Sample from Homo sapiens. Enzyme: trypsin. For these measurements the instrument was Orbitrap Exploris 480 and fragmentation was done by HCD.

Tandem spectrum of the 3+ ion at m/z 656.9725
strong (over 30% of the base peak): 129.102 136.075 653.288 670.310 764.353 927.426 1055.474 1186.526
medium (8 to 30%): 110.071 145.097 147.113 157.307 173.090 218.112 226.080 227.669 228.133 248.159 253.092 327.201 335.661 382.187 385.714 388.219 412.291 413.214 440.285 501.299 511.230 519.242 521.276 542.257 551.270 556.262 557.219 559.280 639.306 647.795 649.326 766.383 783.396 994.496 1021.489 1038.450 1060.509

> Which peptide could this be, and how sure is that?
INEANQLMQYDQC(cam)LTK
Probability: 0.99
Alternatives: none

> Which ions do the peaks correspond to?
y1-H2O 129.102
imm(Y) 136.075
y1 147.113
b2 228.133
y2 248.159
y8-H2O++ 519.242
y4 521.276
b5 542.257
y5 649.326
b6-NH3 653.288
b6 670.310
y6 764.353
b7-NH3 766.383
b7 783.396
y7 927.426
y8-NH3 1038.450
y8 1055.474
y9 1186.526